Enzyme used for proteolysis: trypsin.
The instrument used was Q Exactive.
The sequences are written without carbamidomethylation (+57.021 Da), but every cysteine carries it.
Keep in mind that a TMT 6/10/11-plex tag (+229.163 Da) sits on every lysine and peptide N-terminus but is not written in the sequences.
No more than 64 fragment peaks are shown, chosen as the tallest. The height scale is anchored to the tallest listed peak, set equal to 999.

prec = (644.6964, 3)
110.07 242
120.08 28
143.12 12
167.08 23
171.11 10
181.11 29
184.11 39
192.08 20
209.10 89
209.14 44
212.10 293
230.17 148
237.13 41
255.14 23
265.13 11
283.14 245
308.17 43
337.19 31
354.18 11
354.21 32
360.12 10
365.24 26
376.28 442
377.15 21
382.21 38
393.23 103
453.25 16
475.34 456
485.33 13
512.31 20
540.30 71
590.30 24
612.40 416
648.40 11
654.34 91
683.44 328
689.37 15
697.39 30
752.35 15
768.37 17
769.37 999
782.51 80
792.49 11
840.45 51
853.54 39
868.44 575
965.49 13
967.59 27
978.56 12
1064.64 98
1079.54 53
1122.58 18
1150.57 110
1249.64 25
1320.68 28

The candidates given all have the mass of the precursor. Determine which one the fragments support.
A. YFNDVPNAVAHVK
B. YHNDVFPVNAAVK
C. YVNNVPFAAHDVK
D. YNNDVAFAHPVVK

Candidate A. Number of matched b and y ions: 18 for A, 3 for B, 3 for C and 3 for D.

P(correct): 0.99
Fragment assignments:
* 376.28 = y1
* 475.34 = y2
* 612.40 = y3
* 683.44 = y4
* 782.51 = y5
* 853.54 = y6
* 967.59 = y7
* 1064.64 = y8
* 393.23 = b1
* 540.30 = b2
* 654.34 = b3
* 769.37 = b4
* 868.44 = b5
* 965.49 = b6
* 1079.54 = b7
* 1150.57 = b8
* 1249.64 = b9
* 1320.68 = b10
* 752.35 = b4-NH3
* 365.24 = a1
* 512.31 = a2
* 840.45 = a5
* 1122.58 = a8
* 143.12 = int(AV-CO)
* 171.11 = int(AV)
* 181.11 = int(AH-CO)
* 184.11 = int(PN-CO)
* 209.10 = int(AH)
* 209.14 = int(HV-CO)
* 212.10 = int(PN)
* 237.13 = int(HV)
* 283.14 = int(PNA)
* 308.17 = int(VAH)
* 377.15 = int(FND)
* 382.21 = int(VPNA)
* 453.25 = int(PNAVA)
* 590.30 = int(PNAVAH)
* 110.07 = imm. H
* 120.08 = imm. F
* 230.17 = whole tag